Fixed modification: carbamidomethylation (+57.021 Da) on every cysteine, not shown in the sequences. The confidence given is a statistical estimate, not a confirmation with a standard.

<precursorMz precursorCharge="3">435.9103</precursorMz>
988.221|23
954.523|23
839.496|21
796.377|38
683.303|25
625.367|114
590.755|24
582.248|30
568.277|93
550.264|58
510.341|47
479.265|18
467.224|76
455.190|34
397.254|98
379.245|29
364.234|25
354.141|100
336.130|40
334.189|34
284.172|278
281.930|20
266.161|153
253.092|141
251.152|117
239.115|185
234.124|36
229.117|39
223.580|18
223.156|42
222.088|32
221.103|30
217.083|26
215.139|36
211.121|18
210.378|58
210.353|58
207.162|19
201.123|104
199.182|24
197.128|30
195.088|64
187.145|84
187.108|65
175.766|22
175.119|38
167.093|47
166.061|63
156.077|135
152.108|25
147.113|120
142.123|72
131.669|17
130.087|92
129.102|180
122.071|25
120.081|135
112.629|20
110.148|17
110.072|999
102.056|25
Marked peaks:
y1+ +K: 147.113
y2+ +H: 284.172
y3+ +L: 397.254
y4+ +L: 510.341
y5+ +D: 625.367
y7+ +TI: 839.496
y8+ +D: 954.523
b2+ +IT: 215.139
b4+ +HD: 467.224
b5+ +T: 568.277
b7+ +ID: 796.377
y1-H2O+: 129.102
y1-NH3+: 130.087
y2-H2O+: 266.161
y3-H2O+: 379.245
b2-H2O+: 197.128
b3-H2O+: 334.189
b5-H2O+: 550.264
a2+: 187.145
internal ID-CO: 201.123
internal TH-CO: 211.121
internal DT: 217.083
internal TH-H2O: 221.103
internal LH-CO: 223.156
internal ID: 229.117
internal TH: 239.115
internal LH: 251.152
internal HD: 253.092
internal THD-H2O: 336.130
internal THD: 354.141
internal LLH: 364.234
internal THDT: 455.190
internal DLLH: 479.265
immonium H: 110.072
Leading candidate: ITHDTIDLLHK (confidence 0.99)
Mods: none; Chemical formula: C58H96N16O18; Calculated monoisotopic mass: 1304.7089 Da; Share of listed intensity explained: 76%; Backbone bonds with an ion: 9 of 10; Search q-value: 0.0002; From protein: DUF47 domain-containing protein (H16_A2274, Q0K9F0); Residues: 57-67; Taxon: Cupriavidus necator; Observed mass: 1304.709 Da; Residues whose order the peaks leave open: I1-T2

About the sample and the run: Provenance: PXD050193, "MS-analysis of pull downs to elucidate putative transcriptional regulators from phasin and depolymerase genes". Organism of origin: Cupriavidus necator H16. Sample details: strain: Re2058/pCB113 (derived from H16); material: promoter pull-down eluate from crude protein extract; medium: mineral salts medium with canola oil and urea; treatment: promoter DNA pull-down. For digestion, trypsin was used. Data acquired on Q Exactive HF. Note that fragments of known charge are reported as if singly charged.